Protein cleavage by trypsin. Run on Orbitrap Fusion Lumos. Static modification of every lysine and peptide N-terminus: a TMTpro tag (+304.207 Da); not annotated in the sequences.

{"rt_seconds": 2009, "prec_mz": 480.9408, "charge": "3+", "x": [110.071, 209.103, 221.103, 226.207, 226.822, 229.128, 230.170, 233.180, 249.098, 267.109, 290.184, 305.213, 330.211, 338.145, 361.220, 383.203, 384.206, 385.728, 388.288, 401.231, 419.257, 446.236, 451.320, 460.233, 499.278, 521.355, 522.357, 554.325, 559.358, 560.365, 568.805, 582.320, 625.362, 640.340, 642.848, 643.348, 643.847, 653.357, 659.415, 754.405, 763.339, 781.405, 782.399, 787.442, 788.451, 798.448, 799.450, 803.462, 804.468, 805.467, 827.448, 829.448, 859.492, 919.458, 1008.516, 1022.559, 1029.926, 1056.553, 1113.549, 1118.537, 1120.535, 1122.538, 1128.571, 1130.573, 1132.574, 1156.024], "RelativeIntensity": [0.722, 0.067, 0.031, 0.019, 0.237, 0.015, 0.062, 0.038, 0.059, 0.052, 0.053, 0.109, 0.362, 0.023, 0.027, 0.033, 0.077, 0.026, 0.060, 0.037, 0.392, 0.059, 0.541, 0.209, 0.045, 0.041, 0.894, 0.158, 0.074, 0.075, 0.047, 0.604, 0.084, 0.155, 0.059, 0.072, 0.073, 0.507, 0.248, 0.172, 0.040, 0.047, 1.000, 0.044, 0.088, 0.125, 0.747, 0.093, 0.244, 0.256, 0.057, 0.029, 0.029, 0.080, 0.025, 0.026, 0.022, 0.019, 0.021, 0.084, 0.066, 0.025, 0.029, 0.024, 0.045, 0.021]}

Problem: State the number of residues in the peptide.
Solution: Residue count: 7.

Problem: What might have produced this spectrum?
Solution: NYAEHAK - 99%

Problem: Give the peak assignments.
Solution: 451.320 y1 +K, 522.357 y2 +A, 659.415 y3 +H, 330.211 y3 2+, 788.451 y4 +E, 859.492 y5 +A, 1022.559 y6 +Y, 419.257 b1 +N, 582.320 b2 +Y, 653.357 b3 +A, 782.399 b4 +E, 919.458 b5 +H, 460.233 b5 2+, 385.728 y4-H2O 2+, 554.325 a2, 625.362 a3, 754.405 a4, 209.103 internal HA, 249.098 internal EH-H2O, 267.109 internal EH, 338.145 internal AEH, 110.071 immonium H, 305.213 whole tag

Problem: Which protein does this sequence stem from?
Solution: Fumarylacetoacetase-like C-terminal domain-containing protein (Bd1253, Q6MNK0), residues 11 to 17.

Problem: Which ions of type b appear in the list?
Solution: b1, b2, b3, b4 and b5.

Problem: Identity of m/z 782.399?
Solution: The annotation at m/z 782.399 is b4, which stands for the first 4 residues (NYAE), charge 1+.

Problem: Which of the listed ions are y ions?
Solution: y1, y2, y3, y4, y5 and y6.